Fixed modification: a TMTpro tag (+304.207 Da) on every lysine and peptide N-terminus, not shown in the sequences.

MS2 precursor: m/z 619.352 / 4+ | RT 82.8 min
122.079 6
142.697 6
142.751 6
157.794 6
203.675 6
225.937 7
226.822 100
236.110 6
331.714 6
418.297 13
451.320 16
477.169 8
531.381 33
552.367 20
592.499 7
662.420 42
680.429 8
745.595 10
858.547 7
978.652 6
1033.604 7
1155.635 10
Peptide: LIMPVGTSLAYTDQQTK
Reliability: good, 90%
Elemental formula: C98[13C]14H186N22[15N]4O33S
Calculated monoisotopic mass: 2473.3747 Da
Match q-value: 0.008
From protein: Acriflavin resistance protein (acrD, Q6MP63)
Species: Bdellovibrio bacteriovorus
Identified fragments:
122.079 6 none
142.697 6 none
142.751 6 none
157.794 6 none
203.675 6 none
225.937 7 none
226.822 100 none
236.110 6 none
331.714 6 y3-H2O^2
418.297 13 b1
451.320 16 y1
477.169 8 none
531.381 33 b2
552.367 20 y2
592.499 7 none
662.420 42 b3
680.429 8 y3
745.595 10 none
858.547 7 b5
978.652 6 none
1033.604 7 none
1155.635 10 none

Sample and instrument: The sample was prepared from Bdellovibrio bacteriovorus HD100. Conditions of this sample: strain: HD100 and K-12 MG1655; material: cell pellet; genotype: wild type; medium: Ca/HEPES buffer. Proteins were digested with trypsin. MS/MS acquired on Orbitrap Fusion Lumos.